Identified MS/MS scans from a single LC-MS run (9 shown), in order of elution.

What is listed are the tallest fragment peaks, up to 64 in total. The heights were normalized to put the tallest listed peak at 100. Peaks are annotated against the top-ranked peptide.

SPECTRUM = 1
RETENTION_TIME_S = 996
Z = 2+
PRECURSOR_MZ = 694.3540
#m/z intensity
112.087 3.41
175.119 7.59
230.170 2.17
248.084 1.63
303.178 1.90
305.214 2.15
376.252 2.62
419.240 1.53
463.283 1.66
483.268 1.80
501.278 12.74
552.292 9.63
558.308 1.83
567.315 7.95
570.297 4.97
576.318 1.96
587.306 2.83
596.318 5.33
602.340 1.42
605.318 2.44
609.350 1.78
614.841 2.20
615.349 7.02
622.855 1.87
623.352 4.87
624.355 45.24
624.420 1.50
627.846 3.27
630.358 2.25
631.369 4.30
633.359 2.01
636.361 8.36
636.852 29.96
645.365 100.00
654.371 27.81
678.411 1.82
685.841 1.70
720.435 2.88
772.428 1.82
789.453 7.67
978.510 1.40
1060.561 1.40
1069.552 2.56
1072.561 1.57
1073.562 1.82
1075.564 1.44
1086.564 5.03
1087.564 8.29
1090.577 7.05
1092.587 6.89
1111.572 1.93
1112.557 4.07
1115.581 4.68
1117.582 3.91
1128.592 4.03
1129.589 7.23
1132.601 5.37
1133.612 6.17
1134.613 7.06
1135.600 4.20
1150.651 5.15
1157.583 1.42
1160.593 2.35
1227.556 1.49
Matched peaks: y1 175.119 | y2 303.178 | y4 501.278 | b1 376.252 | b2 463.283 | b4 720.435 | y4-H2O 483.268 | y5-H3PO4 570.297 | b5-H3PO4 789.453 | b8-H3PO4++ 558.308 | precursor-H3PO4++ 645.365 | precursor-NH3++ 685.841 | Imm-R-NH3 112.087 | tag ion 305.214
Best match: [TMTpro]-ASTRS[Phospho]PTQR
Estimated probability: 0.99
Other possibilities: none
Theoretical neutral mass: 1386.6941 Da | Intensity explained: 35% | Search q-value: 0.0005 | Species: Homo sapiens | Precursor neutral mass: 1386.693 Da | Order not fixed by the main ion series: T3-R4, P6-T7

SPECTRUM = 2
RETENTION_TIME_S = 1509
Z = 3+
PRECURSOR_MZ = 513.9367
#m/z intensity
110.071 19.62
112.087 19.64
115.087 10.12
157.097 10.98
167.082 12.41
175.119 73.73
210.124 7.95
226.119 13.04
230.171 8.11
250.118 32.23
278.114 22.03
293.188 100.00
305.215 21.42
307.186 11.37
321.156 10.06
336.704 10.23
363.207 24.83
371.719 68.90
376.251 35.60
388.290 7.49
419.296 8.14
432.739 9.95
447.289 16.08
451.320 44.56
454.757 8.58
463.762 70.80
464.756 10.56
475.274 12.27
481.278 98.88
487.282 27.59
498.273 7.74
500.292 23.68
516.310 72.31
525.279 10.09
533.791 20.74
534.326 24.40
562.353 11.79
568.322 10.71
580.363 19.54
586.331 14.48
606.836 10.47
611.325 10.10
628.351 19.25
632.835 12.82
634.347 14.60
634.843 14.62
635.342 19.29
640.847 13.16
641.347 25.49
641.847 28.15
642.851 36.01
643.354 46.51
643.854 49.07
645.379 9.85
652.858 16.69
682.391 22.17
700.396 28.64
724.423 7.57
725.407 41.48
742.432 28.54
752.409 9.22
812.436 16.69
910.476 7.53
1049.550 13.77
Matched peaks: y1 175.119 | y5 645.379 | y6 742.432 | y6++ 371.719 | y8++ 463.762 | b1 376.251 | b2 447.289 | y4-NH3 500.292 | y5-NH3 628.351 | y6-H2O 724.423 | y6-NH3 725.407 | y6-NH3++ 363.207 | y7-NH3 812.436 | y8-H2O++ 454.757 | y9-H3PO4++ 498.273 | y10-H3PO4++ 533.791 | b3-H3PO4 516.310 | b5-H3PO4 700.396 | a2 419.296 | precursor-H3PO4+++ 481.278 | PQ internal 226.119 | PQSVR internal 568.322 | Imm-R-NH3 112.087 | tag ion 305.215
Best match: [TMTpro]-AAS[Phospho]PSPQSVRR
Estimated probability: 0.90
Other possibilities: [TMTpro]-AASPS[Phospho]PQSVRR (prob. 0.05)
The site of the modification is ambiguous.
Theoretical neutral mass: 1538.7891 Da | Intensity explained: 48% | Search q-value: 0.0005 | Species: Homo sapiens | Precursor neutral mass: 1538.788 Da | Order not fixed by the main ion series: P4-S5, Q7-R10

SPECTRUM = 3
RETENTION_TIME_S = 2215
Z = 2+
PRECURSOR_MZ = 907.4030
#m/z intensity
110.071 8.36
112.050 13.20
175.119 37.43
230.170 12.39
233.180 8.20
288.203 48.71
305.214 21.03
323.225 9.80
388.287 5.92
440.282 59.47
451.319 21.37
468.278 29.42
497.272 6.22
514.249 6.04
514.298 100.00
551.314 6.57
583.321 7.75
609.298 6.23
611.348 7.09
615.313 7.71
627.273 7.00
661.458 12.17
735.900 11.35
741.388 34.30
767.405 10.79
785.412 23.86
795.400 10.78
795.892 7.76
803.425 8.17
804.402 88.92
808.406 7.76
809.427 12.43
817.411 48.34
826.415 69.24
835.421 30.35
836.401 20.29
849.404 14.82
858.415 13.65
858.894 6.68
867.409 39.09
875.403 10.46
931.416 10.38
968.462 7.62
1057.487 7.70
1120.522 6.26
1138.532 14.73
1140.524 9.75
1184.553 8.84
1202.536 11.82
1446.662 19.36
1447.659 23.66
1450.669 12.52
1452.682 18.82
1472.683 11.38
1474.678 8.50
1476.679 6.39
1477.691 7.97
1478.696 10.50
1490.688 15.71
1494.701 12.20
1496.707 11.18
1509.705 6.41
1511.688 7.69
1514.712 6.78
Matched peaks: y1 175.119 | y2 288.203 | y4 514.298 | b1 468.278 | b2 615.313 | b5 931.416 | y4-NH3 497.272 | y5-H3PO4 583.321 | y7-H3PO4 785.412 | b2-CH4SO 551.314 | b6-CH4SO 968.462 | b8-H3PO4 1202.536 | a1 440.282 | precursor-H3PO4++ 858.415 | precursor-CH4SO++ 875.403 | tag ion 305.214
Best match: [TMTpro]-YM[Oxidation]NSDTTS[Phospho]PELR
Estimated probability: 0.90
Other possibilities: [TMTpro]-YM[Oxidation]NSDT[Phospho]TSPELR (prob. 0.05)
The site of the modification is ambiguous.
Theoretical neutral mass: 1812.7926 Da | Intensity explained: 34% | Species: Homo sapiens | Precursor neutral mass: 1812.791 Da | Order not fixed by the main ion series: N3-D5, T6-S8, P9-E10

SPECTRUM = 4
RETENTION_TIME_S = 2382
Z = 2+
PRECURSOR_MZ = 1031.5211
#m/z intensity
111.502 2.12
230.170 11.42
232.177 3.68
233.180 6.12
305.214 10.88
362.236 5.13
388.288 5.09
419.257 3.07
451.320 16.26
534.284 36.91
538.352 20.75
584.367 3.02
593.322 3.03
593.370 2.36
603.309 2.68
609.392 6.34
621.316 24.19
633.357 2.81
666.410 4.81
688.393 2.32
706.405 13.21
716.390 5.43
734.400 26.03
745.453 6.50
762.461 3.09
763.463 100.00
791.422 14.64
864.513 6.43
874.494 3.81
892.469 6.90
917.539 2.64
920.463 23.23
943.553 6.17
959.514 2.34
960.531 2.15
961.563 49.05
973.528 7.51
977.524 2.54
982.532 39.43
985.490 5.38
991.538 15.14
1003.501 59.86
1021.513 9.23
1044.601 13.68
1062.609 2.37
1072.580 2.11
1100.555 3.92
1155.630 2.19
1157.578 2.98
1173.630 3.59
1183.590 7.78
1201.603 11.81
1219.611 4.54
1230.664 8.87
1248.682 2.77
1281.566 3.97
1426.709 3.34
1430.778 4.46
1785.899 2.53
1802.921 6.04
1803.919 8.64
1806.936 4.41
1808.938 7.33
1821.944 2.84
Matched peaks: y1 451.320 | y2 538.352 | y3 609.392 | y4 666.410 | y5 763.463 | y6 864.513 | y7 961.563 | b1 362.236 | b2 419.257 | b3 534.284 | b4 621.316 | b5 734.400 | b6 791.422 | b7 920.463 | y5-H2O 745.453 | y7-H2O 943.553 | y8-H3PO4 1044.601 | y10-H3PO4 1230.664 | y12-H3PO4 1430.778 | b4-H2O 603.309 | b5-H2O 716.390 | b8-H3PO4 1003.501 | b9-H3PO4 1100.555 | b10-H3PO4 1201.603 | b10-H2O 1281.566 | b13-H3PO4 1426.709 | a4 593.322 | a5 706.405 | a7 892.469 | precursor-H3PO4++ 982.532 | tag ion 305.214
Best match: [TMTpro]-GGDSIGET[Phospho]PTPGASK[TMTpro]
Estimated probability: 0.99
Other possibilities: none
Theoretical neutral mass: 2061.0277 Da | Intensity explained: 78% | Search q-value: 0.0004 | Species: Homo sapiens | Precursor neutral mass: 2061.028 Da | Order not fixed by the main ion series: none

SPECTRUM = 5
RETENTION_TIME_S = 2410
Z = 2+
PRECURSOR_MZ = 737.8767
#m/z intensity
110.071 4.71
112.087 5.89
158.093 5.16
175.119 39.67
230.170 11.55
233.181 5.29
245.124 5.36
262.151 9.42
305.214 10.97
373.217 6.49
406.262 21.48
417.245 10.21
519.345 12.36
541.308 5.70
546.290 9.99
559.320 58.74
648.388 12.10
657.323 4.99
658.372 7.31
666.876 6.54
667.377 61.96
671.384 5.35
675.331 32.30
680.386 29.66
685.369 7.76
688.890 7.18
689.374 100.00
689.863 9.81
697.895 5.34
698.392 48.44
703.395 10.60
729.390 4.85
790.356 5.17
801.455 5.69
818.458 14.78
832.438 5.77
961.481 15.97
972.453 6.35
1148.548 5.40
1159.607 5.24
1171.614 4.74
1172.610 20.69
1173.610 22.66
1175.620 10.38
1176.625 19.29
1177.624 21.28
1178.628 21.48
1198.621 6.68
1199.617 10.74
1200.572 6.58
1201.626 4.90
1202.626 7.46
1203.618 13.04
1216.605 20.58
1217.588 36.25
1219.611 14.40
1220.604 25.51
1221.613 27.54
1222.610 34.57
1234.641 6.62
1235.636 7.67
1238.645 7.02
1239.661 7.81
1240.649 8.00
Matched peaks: y1 175.119 | y2 262.151 | y5 559.320 | b1 406.262 | b2 519.345 | b3 648.388 | y1-NH3 158.093 | y2-NH3 245.124 | y5-H2O 541.308 | y7-H3PO4 729.390 | b5-H3PO4 818.458 | precursor-H3PO4++ 688.890 | Imm-R-NH3 112.087 | tag ion 305.214
Best match: [TMTpro]-TIETS[Phospho]PSLSR
Estimated probability: 0.95
Other possibilities: [TMTpro]-TIET[Phospho]SPSLSR (prob. 0.05)
The site of the modification is ambiguous.
Theoretical neutral mass: 1473.7401 Da | Intensity explained: 21% | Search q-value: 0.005 | Species: Homo sapiens | Precursor neutral mass: 1473.739 Da | Order not fixed by the main ion series: T4-S5, P6-L8

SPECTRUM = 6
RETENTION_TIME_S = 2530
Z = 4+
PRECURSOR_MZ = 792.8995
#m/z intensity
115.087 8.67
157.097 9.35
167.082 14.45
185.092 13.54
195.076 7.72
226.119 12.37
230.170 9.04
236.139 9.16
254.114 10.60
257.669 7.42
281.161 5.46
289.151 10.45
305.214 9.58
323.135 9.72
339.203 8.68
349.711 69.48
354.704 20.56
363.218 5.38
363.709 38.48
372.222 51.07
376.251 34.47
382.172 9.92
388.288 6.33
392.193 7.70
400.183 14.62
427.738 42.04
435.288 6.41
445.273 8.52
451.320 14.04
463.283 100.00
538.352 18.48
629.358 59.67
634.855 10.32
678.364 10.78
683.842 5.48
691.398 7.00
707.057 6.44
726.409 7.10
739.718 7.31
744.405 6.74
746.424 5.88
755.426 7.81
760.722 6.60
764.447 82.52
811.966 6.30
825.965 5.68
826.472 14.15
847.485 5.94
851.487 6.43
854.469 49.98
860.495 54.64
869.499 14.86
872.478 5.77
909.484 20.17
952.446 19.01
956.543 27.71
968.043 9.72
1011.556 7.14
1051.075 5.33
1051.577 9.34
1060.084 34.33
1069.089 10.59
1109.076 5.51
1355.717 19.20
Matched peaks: y1 451.320 | y2 538.352 | y4 764.447 | y8++ 683.842 | y12++ 909.484 | y16++ 1109.076 | y16+++ 739.718 | b1 376.251 | b2 463.283 | b6 952.446 | y5-H3PO4 847.485 | y8-H3PO4++ 634.855 | y9-H3PO4++ 691.398 | y10-H3PO4++ 755.426 | y11-H3PO4++ 811.966 | y12-H3PO4++ 860.495 | y14-H3PO4++ 968.043 | y15-H3PO4++ 1011.556 | y16-H3PO4++ 1060.084 | b2-H2O 445.273 | b4-H3PO4 629.358 | b5-H3PO4 726.409 | b6-H3PO4 854.469 | a2 435.288 | SP-CO internal 157.097 | SP-H2O internal 167.082 | SP internal 185.092 | PQ internal 226.119 | QPL internal 339.203 | QPSS internal 400.183 | tag ion 305.214
Best match: [TMTpro]-ASPS[Phospho]PQPSSQPLQIHRQT[Phospho]PESK[TMTpro]
Estimated probability: 0.99
Other possibilities: none
Theoretical neutral mass: 3167.5663 Da | Intensity explained: 58% | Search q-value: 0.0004 | Species: Homo sapiens | Precursor neutral mass: 3167.569 Da | Order not fixed by the main ion series: P3-Q6, P7-Q10, P11-I14, H15-T18, P19-E20

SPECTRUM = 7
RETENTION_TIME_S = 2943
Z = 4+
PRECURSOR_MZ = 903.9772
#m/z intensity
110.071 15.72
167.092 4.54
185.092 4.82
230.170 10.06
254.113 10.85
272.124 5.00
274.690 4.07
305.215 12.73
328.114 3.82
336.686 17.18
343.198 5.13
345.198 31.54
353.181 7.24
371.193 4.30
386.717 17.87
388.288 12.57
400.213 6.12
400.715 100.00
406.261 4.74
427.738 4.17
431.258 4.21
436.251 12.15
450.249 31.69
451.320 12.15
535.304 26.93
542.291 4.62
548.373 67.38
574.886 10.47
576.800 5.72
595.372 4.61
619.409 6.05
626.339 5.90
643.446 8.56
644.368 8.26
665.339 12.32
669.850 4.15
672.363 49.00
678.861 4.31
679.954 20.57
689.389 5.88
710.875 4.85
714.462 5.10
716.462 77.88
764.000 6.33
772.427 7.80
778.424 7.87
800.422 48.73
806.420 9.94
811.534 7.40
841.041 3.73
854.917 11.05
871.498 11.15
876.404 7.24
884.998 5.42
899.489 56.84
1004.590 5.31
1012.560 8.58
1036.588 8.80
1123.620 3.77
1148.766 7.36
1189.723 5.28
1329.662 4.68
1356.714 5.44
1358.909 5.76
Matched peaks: y1 451.320 | y2 548.373 | y2++ 274.690 | y3 619.409 | y4 716.462 | y5 1148.766 | y5++ 574.886 | y7 1358.909 | y7++ 679.954 | b1 406.261 | b2 535.304 | b3 672.363 | b3++ 336.686 | b4 800.422 | b4++ 400.715 | b5 899.489 | b5++ 450.249 | b7++ 542.291 | b10 1356.714 | b10++ 678.861 | y8-H3PO4++ 714.462 | y9-H3PO4++ 764.000 | y14-H3PO4++ 1036.588 | y16-H3PO4++ 1123.620 | b8-H2O++ 576.800 | b9-H2O++ 626.339 | b10-H2O++ 669.850 | a3 644.368 | a4 772.427 | a5 871.498 | PS internal 185.092 | PSS-H2O internal 254.113 | PSS internal 272.124 | PDD internal 328.114 | VPSS internal 371.193 | PLK[TMTpro] internal 643.446 | PLK[TMTpro]PA internal 811.534 | Imm-H 110.071 | tag ion 305.215
Best match: [TMTpro]-TEHQVPSSVSSPDDAM[Oxidation]VS[Phospho]PLK[TMTpro]PAPK[TMTpro]
Estimated probability: 0.95
Other possibilities: none
Theoretical neutral mass: 3611.8728 Da | Intensity explained: 77% | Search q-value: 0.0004 | Species: Homo sapiens | Precursor neutral mass: 3611.880 Da | Order not fixed by the main ion series: P6-S7, S8-S10, S11-S18, P19-L20

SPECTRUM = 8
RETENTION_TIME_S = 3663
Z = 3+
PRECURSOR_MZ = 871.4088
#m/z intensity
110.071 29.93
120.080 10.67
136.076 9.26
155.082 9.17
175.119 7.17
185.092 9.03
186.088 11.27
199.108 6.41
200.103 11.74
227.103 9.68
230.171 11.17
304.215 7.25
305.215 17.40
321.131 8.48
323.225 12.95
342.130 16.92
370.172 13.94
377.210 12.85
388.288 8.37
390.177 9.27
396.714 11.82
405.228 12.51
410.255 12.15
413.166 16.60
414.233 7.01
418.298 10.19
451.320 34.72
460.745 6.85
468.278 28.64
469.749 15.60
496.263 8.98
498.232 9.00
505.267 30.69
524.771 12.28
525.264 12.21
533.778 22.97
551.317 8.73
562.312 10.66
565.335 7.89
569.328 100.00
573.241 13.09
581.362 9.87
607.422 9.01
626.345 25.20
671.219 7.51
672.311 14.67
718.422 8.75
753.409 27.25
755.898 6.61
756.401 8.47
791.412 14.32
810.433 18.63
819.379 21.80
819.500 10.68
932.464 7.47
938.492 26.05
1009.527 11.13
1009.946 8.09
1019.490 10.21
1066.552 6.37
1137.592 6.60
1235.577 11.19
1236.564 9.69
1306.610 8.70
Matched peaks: y3 390.177 | y5 671.219 | b1 468.278 | b2 569.328 | b4 753.409 | b5 810.433 | b6 938.492 | b7 1009.527 | b8 1066.552 | b9 1137.592 | y5-H3PO4 573.241 | y6-H3PO4 672.311 | y7-H3PO4 819.379 | y8-H3PO4 932.464 | y9-H3PO4 1019.490 | y11-H3PO4 1235.577 | y12-H3PO4 1306.610 | b2-H2O 551.317 | PS internal 185.092 | GQ internal 186.088 | TP internal 199.108 | QA internal 200.103 | PSGQ internal 370.172 | PSGQAG internal 498.232 | Imm-H 110.071 | Imm-F 120.080 | Imm-Y 136.076 | tag ion 305.215
Best match: [TMTpro]-YTPSGQAGAAASESLFVS[Phospho]NHAY
Estimated probability: 0.99
Other possibilities: none
Theoretical neutral mass: 2611.1917 Da | Intensity explained: 51% | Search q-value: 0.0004 | Species: Homo sapiens | Precursor neutral mass: 2611.205 Da | Order not fixed by the main ion series: P3-S4, A10-V17, S18-N19, H20-Y22

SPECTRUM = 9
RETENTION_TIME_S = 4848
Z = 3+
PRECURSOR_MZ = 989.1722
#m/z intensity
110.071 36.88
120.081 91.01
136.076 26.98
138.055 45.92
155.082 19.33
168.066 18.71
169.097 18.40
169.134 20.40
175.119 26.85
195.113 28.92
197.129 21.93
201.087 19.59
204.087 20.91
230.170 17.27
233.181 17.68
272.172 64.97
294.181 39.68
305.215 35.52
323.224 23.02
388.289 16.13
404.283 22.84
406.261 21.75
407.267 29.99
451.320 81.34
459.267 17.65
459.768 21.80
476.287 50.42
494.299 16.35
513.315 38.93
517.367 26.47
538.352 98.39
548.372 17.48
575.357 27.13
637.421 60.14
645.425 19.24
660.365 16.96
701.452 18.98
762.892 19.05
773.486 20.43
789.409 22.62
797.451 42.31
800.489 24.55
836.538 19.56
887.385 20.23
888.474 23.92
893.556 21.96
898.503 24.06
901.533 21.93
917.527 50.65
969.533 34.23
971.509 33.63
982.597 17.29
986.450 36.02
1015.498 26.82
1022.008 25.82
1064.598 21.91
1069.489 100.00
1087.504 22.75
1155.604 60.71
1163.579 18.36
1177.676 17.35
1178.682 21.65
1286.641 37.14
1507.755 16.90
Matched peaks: y1 175.119 | y2 272.172 | y7 797.451 | y8 898.503 | y9 969.533 | y11 1155.604 | y12 1286.641 | b1 406.261 | b5 887.385 | b6 986.450 | b7 1087.504 | b4-H3PO4 660.365 | b5-H3PO4 789.409 | b6-H3PO4 888.474 | b7-H2O 1069.489 | PPV internal 294.181 | PPVL internal 407.267 | PPVLS internal 494.299 | tag ion 305.215
Best match: [TMTpro]-TNS[Phospho]AEVTPPVLSVMGEATPVSIEPR
Estimated probability: 0.98
Other possibilities: none
Theoretical neutral mass: 2964.4840 Da | Intensity explained: 34% | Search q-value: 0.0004 | Species: Homo sapiens | Precursor neutral mass: 2964.495 Da | Order not fixed by the main ion series: N2-E5, P8-V13, G15-E16, P19-E23

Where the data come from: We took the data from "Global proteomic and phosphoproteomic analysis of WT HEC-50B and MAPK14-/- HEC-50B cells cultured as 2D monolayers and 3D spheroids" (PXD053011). Sample species: Homo sapiens. Conditions of this sample: strain: HEC-50B; material: cells; time: 12 days culture; extract: phosphopeptides (Fe-NTA enrichment); mixed conditions: wild type and MAPK14 knockout, 2D monolayer and 3D spheroid; fraction: 2. Proteins were cut into peptides with trypsin. Note that the data were acquired on Orbitrap Exploris 480 with HCD fragmentation.